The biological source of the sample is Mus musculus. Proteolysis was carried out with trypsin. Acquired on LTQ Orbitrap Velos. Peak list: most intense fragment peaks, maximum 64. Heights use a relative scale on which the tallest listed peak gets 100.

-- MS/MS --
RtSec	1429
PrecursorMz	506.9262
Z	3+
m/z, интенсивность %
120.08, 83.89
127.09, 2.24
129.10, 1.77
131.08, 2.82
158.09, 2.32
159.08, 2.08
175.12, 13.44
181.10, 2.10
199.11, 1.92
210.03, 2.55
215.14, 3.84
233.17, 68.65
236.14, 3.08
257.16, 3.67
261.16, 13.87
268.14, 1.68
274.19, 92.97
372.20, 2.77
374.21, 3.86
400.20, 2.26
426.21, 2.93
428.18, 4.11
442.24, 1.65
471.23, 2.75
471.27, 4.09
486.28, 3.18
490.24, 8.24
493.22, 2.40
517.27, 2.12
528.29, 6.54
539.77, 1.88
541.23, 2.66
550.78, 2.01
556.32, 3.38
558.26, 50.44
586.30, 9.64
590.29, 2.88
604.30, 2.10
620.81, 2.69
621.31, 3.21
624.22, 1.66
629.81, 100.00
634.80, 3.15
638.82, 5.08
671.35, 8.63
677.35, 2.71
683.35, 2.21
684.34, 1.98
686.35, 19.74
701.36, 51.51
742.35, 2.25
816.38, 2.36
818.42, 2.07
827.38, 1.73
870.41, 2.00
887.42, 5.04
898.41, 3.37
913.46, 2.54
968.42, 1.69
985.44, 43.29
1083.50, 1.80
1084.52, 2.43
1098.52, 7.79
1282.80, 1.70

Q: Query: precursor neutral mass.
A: Subtract 1.00728 from the m/z and multiply the result by 3: 1517.757 Da.

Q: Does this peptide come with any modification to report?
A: No, there is none to report.

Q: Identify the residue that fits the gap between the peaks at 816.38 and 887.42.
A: The two peaks differ by 71.04; this matches alanine (A), residue mass 71.04.

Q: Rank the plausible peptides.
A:
1. FLSAGRADPSQDVR [firm]

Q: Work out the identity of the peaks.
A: 120.08 = imm. F, 131.08 = internal SA-CO, 158.09 = y1-NH3, 159.08 = internal SA, 175.12 = y1, 233.17 = a2, 257.16 = y2-NH3, 261.16 = b2, 274.19 = y2, 372.20 = internal SAGR, 400.20 = internal GRAD, 428.18 = internal DPSQ, 517.27 = y4, 550.78 = y10(2+), 586.30 = y11(2+), 604.30 = y5, 620.81 = y12-H2O(2+), 621.31 = y12-H2O(2+) iso1, 629.81 = y12(2+), 677.35 = y13-H2O(2+), 683.35 = y6-H2O, 684.34 = y6-NH3, 686.35 = y13(2+), 701.36 = y6, 816.38 = y7, 818.42 = b8, 887.42 = y8

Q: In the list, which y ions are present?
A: y1, y2, y4, y5, y6, y7, y8, y10, y11, y12 and y13.

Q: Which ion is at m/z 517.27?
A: The ion observed at m/z 517.27 is y4. It represents the last 4 residues (QDVR), charge 1+.

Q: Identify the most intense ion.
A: What appears at m/z 629.81 is y12(2+), namely the last 12 residues (SAGRADPSQDVR), charge 2+.